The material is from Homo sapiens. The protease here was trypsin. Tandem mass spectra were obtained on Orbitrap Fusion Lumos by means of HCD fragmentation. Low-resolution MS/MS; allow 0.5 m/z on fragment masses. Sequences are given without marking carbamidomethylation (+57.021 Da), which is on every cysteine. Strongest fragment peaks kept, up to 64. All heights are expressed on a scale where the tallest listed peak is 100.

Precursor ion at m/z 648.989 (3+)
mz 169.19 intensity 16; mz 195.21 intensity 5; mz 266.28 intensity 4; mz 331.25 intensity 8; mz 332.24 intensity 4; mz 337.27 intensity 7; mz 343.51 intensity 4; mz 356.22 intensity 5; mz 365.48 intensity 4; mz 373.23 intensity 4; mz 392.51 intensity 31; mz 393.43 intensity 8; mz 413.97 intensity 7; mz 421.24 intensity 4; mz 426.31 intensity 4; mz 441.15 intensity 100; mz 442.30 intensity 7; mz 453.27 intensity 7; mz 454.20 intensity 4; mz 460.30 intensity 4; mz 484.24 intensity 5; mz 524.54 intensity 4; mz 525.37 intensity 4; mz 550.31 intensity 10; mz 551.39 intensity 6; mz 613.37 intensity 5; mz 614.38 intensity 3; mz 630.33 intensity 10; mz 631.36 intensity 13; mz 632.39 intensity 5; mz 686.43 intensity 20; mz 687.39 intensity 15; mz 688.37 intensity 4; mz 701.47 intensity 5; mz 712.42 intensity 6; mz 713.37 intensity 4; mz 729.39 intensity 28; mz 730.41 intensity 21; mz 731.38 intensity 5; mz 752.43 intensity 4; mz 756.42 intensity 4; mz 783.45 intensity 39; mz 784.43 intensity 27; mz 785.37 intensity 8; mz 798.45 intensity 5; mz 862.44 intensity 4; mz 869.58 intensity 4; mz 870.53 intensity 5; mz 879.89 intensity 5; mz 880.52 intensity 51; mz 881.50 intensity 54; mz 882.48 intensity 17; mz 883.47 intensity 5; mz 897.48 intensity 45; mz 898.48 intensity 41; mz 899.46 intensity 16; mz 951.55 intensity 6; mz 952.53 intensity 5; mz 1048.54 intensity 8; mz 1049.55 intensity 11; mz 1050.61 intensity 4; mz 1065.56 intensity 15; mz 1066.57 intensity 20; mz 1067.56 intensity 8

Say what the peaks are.
- y3, 331.25
- y4, 460.30
- y6, 686.43
- y7, 783.45
- y7 2+, 392.51
- y8, 880.52
- y8 2+, 441.15
- y9, 951.55
- y10, 1048.54
- b5, 630.33
- b6, 729.39
- b8, 897.48
- b10, 1065.56
- y8-H2O, 862.44
- b4-NH3, 484.24
- b5-NH3, 613.37
- b6-NH3, 712.42
- a7, 798.45
- b6-NH3 13C, 713.37

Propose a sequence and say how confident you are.
#1 KEENEVPAPAPPPEEPSK (0.99)

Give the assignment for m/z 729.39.
Assignment for m/z 729.39: b6, i.e. the first 6 residues (KEENEV), charge 1+.

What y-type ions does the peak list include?
y3, y4, y6, y7, y8, y9 and y10.

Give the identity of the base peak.
The peak at m/z 441.15 belongs to y8 2+, i.e. the last 8 residues (PPPEEPSK), charge 2+.